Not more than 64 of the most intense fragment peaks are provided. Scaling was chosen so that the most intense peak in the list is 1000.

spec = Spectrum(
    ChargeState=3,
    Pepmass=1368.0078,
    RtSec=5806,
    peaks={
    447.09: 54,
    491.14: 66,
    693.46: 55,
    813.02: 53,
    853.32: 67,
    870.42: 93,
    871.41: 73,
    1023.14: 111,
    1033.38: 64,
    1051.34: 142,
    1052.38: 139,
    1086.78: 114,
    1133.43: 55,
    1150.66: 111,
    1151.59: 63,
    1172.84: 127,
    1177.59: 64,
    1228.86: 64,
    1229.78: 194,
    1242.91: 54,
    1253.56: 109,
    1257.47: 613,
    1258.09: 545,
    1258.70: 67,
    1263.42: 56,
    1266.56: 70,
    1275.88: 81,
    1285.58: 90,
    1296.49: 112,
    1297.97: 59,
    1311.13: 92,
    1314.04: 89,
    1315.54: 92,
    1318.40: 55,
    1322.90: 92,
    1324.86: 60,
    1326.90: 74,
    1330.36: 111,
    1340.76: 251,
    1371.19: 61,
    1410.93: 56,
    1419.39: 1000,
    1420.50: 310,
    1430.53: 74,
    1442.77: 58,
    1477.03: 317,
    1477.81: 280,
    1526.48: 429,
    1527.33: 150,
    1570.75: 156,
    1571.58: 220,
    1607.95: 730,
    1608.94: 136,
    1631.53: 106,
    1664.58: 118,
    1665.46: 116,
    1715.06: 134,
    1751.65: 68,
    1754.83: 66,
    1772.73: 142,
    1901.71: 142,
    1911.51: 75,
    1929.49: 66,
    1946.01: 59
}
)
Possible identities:
#1 NPAYLDTLYVDPLIGPDTVSTMPDQALDAFIDHGTVAR 0.90
Modified residues: none; Elemental formula: C183H281N45O60S; Calculated monoisotopic mass: 4101.0041 Da; Precursor mass error: -0.6 ppm; Share of listed intensity explained: 50%; Neutral mass: 4101.002 Da; Residues the ladder does not order: A3-L5, P12-L13, G15-V19, S20-Q25, A26-D28, A29-R38
Assignments: 1086.78 (y10) | 693.46 (y13++ +ALD) | 1023.14 (y19++) | 1257.47 (y24++) | 1314.04 (y25++ +I) | 1419.39 (y27++ +PL) | 1477.03 (y28++ +D) | 1526.48 (y29++ +V) | 1607.95 (y30++ +Y) | 1664.58 (y31++ +L) | 1715.06 (y32++ +T) | 1772.73 (y33++ +D) | 1946.01 (y36++ +AYL) | 1330.36 (y37+++ +P) | 1051.34 (b9) | 1150.66 (b10 +V) | 1901.71 (y35-H2O++) | 870.42 (b8-H2O) | 1570.75 (b14-H2O) | 1151.59 (b10 isotope)

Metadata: Digestion enzyme: trypsin. For these spectra the fragmentation method was CID. Fragment m/z values are accurate only to about 0.5.